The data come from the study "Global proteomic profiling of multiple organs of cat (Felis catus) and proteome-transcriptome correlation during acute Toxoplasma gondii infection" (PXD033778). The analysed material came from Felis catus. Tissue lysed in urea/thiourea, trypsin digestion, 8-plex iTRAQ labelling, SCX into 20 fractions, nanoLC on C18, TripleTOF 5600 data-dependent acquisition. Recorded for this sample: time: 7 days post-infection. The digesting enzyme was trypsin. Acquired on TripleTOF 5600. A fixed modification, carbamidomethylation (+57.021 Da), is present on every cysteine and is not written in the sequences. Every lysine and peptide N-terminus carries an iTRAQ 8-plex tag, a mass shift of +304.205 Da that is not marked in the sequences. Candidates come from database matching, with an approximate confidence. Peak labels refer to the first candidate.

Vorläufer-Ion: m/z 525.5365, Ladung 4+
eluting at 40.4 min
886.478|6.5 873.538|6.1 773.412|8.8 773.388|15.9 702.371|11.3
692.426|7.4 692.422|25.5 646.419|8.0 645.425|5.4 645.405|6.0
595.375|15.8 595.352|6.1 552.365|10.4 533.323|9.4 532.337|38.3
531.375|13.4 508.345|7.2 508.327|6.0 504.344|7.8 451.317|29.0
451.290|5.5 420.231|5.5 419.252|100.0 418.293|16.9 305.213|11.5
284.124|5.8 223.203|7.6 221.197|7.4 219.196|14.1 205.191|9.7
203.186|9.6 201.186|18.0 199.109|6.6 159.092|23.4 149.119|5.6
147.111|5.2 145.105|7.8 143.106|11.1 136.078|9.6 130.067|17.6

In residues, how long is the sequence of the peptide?
Its length is 14 residues.

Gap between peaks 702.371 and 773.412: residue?
The spacing of 71.041 matches alanine (A), whose residue mass is 71.037.

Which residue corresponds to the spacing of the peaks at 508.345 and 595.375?
The residue matching the gap of 87.030 is serine (S), residue mass 87.032.

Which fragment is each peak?
451.317 y1; 508.345 y2; 595.375 y3; 692.426 y4; 419.252 b1; 702.371 b4; 773.412 b5; 886.478 b6; 284.124 int PEG; 159.092 immonium W; 305.213 intact tag

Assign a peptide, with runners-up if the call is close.
NPEGALFSWTPSGK
Posterior probability: 99%

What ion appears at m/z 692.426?
The peak at m/z 692.426 comes from y4, that is, the last 4 residues (PSGK), charge 1+.

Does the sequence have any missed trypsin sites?
No missed cleavages.